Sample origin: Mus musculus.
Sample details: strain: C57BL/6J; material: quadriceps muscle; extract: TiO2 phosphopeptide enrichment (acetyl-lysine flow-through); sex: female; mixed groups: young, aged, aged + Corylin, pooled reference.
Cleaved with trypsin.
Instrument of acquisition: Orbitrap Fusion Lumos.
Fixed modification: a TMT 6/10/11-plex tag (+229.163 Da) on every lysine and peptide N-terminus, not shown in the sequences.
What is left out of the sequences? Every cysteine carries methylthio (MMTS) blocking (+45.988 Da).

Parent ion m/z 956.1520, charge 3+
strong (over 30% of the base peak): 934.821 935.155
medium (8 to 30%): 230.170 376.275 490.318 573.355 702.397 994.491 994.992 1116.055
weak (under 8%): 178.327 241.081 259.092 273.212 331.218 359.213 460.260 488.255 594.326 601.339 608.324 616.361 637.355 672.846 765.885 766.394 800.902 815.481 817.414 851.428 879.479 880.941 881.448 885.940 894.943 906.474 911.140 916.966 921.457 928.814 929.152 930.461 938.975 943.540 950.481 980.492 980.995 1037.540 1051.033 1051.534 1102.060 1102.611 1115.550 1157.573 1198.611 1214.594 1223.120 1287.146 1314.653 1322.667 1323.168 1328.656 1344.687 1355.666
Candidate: EEISERLEEAGGATSAQIEM(+15.99)NK, very high
Chemical formula: C113[13C]8H202N30[15N]2O45S | Calculated monoisotopic mass: 2865.4432 Da | Observed mass: 2865.434 Da | Specificity: one end was not made by the enzyme
Marked peaks:
376.28	y1
490.32	y2
637.36	y3
766.39	y4
879.48	y5
359.21	b1
488.26	b2
601.34	b3
817.41	b5
608.32	b8(2+)
1344.69	b9
672.85	b9(2+)
800.90	b13(2+)
851.43	b14(2+)
894.94	b15(2+)
930.46	b16(2+)
994.49	b17(2+)
1051.03	b18(2+)
1115.55	b19(2+)
573.36	y3-64
702.40	y4-64
815.48	y5-64
943.54	y6-64
1198.61	b8-17
885.94	b15-18(2+)
921.46	b16-18(2+)
331.22	a1
460.26	a2
934.82	p-64(3+)
950.48	p-17(3+)
230.17	tag ion
935.16	p-64(3+)+i
994.99	b17(2+)+i
1051.53	b18(2+)+i